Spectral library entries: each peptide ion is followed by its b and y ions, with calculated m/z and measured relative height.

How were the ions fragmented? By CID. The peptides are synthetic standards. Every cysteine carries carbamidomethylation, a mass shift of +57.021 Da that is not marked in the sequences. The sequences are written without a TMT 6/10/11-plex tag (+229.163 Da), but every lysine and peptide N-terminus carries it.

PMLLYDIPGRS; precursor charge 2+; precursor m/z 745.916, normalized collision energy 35
416.225 8% [y4]
458.263 7% [b2]
529.309 81% [y5]
571.348 12% [b3]
644.336 7% [y6]
684.432 15% [b4]
693.394 32% [b10++]
807.400 5% [y7]
847.495 6% [b5]
920.484 7% [y8]
962.522 100% [b6]
1033.568 3% [y9]
1075.606 13% [b7]
1164.608 1% [y10]

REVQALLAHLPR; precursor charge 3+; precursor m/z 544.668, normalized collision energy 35
175.119 9% [y1]
193.639 3% [b1++]
258.161 10% [b2++]
261.661 16% [y4++]
272.172 21% [y2]
297.180 10% [y5++]
307.695 7% [b3++]
353.722 7% [y6++]
371.724 28% [b4++]
385.256 26% [y3]
386.271 10% [b1]
407.243 59% [b5++]
410.264 12% [y7++]
445.782 7% [y8++]
463.785 100% [b6++]
509.811 7% [y9++]
515.314 5% [b2]
520.327 91% [b7++]
522.315 72% [y4]
555.845 67% [b8++]
559.346 2% [y10++]
593.352 71% [y5]
614.382 9% [b3]
623.867 5% [y11++]
624.375 71% [b9++]
680.917 40% [b10++]
706.436 55% [y6]
729.443 16% [b11++]
742.441 5% [b4]
813.478 14% [b5]
819.520 22% [y7]
890.557 12% [y8]
926.562 16% [b6]
1018.616 2% [y9]
1039.646 7% [b7]
1110.683 21% [b8]
1117.684 3% [y10]

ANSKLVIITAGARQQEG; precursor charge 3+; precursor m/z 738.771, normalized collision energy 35
301.207 3% [b1]
344.672 2% [y6++]
415.250 2% [b2]
430.274 18% [b4++]
486.816 44% [b5++]
502.282 2% [b3]
515.767 2% [y10++]
536.350 100% [b6++]
592.892 97% [b7++]
617.300 6% [y5]
649.434 61% [b8++]
678.386 7% [y13++]
688.337 8% [y6]
699.958 21% [b9++]
745.359 16% [y7]
763.987 15% [b11++]
799.506 10% [b12++]
816.396 22% [y8]
857.015 4% [y14++]
877.556 10% [b13++]
900.531 8% [y15++]
917.444 40% [y9]
941.586 5% [b14++]
957.552 13% [y16++]
972.624 2% [b5]
1005.615 6% [b15++]
1030.528 74% [y10]
1071.693 3% [b6]
1143.612 25% [y11]
1242.680 5% [y12]
1297.861 1% [b8]
1355.764 3% [y13]

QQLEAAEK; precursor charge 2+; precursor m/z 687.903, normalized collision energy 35
358.229 35% [b1]
376.276 56% [y1]
486.287 56% [b2]
505.318 35% [y2]
576.355 42% [y3]
599.371 50% [b3]
647.393 78% [y4]
728.414 79% [b4]
776.435 53% [y5]
799.451 46% [b5]
870.488 30% [b6]
889.519 47% [y6]
999.531 100% [b7]
1017.578 59% [y7]